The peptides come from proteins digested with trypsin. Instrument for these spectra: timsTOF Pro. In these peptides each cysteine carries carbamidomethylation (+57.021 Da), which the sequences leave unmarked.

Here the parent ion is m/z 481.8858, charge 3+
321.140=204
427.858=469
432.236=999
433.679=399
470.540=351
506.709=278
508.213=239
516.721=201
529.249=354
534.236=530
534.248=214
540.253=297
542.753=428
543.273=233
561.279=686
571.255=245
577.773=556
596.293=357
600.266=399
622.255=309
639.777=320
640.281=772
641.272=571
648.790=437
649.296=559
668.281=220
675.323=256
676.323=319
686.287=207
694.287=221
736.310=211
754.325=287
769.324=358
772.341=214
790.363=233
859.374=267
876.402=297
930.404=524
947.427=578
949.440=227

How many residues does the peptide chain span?
12 amino acid residues.

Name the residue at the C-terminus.
The residue is arginine (R).

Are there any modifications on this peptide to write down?
Negative.

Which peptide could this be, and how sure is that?
FPDHASNNEWAR
Probability correct: 99%

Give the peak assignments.
432.236: y3
561.279: y4
675.323: y5
876.402: y7
947.427: y8
542.753: y9^2
600.266: y10^2
648.790: y11^2
769.324: b7
506.709: b9^2
543.273: y4-18
772.341: y6-17
859.374: y7-17
930.404: y8-17
534.236: y9-17^2
639.777: y11-18^2
640.281: y11-17^2
433.679: b8-17^2
508.213: internal PDHAS
622.255: internal PDHASN
649.296: y11^2 isotope

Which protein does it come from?
PCI domain-containing protein (EDS130_LOCUS6333, A0A813V126, Adineta ricciae), residues 251 to 262; number of other genes with the same peptide: 7.

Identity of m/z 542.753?
Peak at m/z 542.753, assigned y9^2: the last 9 residues (HASNNEWAR), charge 2+.

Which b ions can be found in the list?
b7 and b9.